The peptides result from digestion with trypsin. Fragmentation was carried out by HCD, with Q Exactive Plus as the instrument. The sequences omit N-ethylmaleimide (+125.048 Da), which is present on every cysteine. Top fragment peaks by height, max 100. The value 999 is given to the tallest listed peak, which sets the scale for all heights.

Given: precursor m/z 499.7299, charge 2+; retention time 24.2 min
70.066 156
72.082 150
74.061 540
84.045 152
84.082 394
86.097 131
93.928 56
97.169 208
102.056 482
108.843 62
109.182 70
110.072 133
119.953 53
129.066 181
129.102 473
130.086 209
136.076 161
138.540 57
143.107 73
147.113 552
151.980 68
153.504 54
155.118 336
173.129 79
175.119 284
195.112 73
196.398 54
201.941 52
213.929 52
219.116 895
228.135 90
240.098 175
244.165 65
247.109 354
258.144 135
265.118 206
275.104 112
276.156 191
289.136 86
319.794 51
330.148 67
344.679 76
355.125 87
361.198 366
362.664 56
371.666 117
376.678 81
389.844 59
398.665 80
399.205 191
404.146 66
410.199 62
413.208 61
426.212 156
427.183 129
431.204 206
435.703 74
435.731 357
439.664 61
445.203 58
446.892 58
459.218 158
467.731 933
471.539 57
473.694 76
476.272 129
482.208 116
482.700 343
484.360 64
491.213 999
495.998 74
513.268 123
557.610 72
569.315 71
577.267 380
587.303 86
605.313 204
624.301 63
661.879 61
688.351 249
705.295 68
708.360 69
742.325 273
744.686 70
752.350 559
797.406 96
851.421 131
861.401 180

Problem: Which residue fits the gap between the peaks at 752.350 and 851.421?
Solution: They sit 99.071 apart, and that matches valine (V) (residue mass 99.068).

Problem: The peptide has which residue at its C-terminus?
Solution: Lysine, i.e. K.

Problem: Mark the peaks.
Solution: 491.213 [prec-NH3++], 467.731 [prec-CH4SO++], 219.116 [a2], 752.350 [y6], 147.113 [y1], 74.061 [immonium T], 102.056 [immonium E], 129.102 [y1-H2O], 84.082 [immonium K-NH3], 247.109 [b2], 688.351 [y6-CH4SO], 130.086 [y1-NH3], 605.313 [y5], 276.156 [y2], 426.212 [y7++], 84.045 [immonium E-H2O], 72.082 [immonium V], 258.144 [y2-H2O], 851.421 [y7], 476.272 [y4], 587.303 [y5-H2O], 376.678 [y6++], 344.679 [y6-CH4SO++], 705.295 [b6-H2O], 330.148 [b3-CH4SO]

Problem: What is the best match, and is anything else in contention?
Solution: M[Oxidation]VM[Oxidation]ETVEK
How sure: 99%

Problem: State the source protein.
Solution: Splicing factor 3B subunit 1 (Sf3b1, Q9VPR5), residues 903 to 910; number of other genes with the same peptide: 1.